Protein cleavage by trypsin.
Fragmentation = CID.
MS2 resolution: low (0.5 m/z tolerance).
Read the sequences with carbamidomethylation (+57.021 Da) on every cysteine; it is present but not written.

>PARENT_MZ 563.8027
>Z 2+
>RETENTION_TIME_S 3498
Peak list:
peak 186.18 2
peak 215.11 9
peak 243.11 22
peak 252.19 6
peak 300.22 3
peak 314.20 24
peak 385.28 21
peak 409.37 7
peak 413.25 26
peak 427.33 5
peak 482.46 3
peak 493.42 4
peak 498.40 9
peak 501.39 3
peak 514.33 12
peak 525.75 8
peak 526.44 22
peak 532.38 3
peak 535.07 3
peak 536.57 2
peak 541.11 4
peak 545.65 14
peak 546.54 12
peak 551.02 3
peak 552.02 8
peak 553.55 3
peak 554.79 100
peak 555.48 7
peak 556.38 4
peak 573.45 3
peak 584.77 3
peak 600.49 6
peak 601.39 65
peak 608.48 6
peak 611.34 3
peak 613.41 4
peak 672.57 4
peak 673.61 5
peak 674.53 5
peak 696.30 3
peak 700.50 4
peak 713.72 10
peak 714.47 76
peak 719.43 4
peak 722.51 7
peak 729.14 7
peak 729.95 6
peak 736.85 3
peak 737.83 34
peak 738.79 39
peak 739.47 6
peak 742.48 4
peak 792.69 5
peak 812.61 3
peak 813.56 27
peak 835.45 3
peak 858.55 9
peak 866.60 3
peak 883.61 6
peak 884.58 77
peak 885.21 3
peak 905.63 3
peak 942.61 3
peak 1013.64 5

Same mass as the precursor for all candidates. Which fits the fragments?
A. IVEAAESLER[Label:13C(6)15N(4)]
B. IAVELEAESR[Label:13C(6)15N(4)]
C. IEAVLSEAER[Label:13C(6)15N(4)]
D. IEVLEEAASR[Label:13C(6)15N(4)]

C, peptide IEAVLSEAER[Label:13C(6)15N(4)]. Count of matched b and y ions: 10 for A, 6 for B, 14 for C and 7 for D.

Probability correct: 99%
Marked peaks:
a(2) 215.11
b(2) 243.11
y(2) or b(3) 314.20
y(3) 385.28
b(4) 413.25
a(5) or y(9)-18^2 498.40
y(4) 514.33
b(5) 526.44
parent-18^2 554.79
y(5) 601.39
b(6) 613.41
y(6) 714.47
b(7) 742.48
y(7) or b(8) 813.56
y(8)-18 866.60
y(8) 884.58
b(9) 942.61
y(9) 1013.64